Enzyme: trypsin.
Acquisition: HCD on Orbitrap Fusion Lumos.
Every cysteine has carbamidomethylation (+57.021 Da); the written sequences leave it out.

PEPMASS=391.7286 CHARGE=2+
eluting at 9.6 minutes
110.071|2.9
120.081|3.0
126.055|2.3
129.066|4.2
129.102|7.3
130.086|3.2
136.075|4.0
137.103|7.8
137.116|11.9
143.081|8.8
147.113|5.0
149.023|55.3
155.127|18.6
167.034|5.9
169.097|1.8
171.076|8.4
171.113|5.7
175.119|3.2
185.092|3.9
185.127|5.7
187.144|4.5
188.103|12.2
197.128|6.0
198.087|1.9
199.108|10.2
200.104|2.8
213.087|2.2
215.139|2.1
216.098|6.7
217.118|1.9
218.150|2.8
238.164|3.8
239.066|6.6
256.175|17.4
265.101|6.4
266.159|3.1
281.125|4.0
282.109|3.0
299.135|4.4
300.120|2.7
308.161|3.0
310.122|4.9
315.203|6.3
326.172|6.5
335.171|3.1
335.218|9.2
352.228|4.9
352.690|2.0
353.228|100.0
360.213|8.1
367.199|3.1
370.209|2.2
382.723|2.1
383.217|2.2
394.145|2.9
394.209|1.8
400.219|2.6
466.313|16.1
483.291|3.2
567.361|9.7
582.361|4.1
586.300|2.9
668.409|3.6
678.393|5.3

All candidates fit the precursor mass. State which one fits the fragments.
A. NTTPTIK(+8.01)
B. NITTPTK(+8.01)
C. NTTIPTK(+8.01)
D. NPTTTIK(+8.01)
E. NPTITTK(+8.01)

Answer: C
Match counts for b and y ions: 5 for A, 4 for B, 7 for C, 2 for D and 3 for E.

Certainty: 0.99
Peaks accounted for: 137.116 [y1-H2O] | 155.127 [y1] | 171.113 [internal PT-CO] | 187.144 [internal TI-CO] | 188.103 [a2] | 197.128 [internal TI-H2O] | 198.087 [b2-H2O] | 199.108 [internal PT] | 215.139 [internal TI] | 216.098 [b2] | 238.164 [y2-H2O] | 256.175 [y2] | 299.135 [b3-H2O] | 300.120 [b3-NH3] | 335.218 [y3-H2O] | 353.228 [y3] | 382.723 [precursor-H2O(2+)] | 383.217 [precursor-NH3(2+)] | 466.313 [y4] | 567.361 [y5] | 668.409 [y6]